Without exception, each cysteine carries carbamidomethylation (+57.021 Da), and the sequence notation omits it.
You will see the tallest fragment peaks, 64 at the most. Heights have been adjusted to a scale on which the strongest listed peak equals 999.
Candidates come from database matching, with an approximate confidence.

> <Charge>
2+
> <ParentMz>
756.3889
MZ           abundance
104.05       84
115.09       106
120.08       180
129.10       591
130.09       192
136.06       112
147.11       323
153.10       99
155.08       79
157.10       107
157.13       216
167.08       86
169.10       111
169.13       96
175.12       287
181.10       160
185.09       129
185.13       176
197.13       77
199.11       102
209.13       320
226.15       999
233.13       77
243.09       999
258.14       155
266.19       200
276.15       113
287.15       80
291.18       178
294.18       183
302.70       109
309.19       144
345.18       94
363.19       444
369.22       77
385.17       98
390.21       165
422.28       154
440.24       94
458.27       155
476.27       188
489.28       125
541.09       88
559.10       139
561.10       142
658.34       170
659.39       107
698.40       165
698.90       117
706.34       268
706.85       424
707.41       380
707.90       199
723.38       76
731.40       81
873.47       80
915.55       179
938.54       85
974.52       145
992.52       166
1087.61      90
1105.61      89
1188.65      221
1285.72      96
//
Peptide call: KPT(+79.97)ITAASSVISEK
Estimated confidence: 45%
Runners-up: KPTITAAS(+79.97)SVISEK (confidence 30%); KPTITAASS(+79.97)VISEK (confidence 20%)
These differ only in where the modification sits.
Assignments for the leading candidate: 147.11: y1, 276.15: y2, 363.19: y3, 476.27: y4, 992.52: y10, 1105.61: y11, 226.15: b2, 129.10: y1-H2O, 130.09: y1-NH3, 258.14: y2-H2O, 345.18: y3-H2O, 731.40: y7-H2O, 873.47: y9-H2O, 974.52: y10-H2O, 1087.61: y11-H2O, 1188.65: y12-H3PO4, 209.13: b2-NH3, 309.19: b3-H3PO4, 422.28: b4-H3PO4, 707.41: precursor-H3PO4^2

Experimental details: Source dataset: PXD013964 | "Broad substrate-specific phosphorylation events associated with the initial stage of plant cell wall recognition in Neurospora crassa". The sample derives from Neurospora crassa. The protease here was trypsin. Measurements were performed with Q Exactive as the instrument.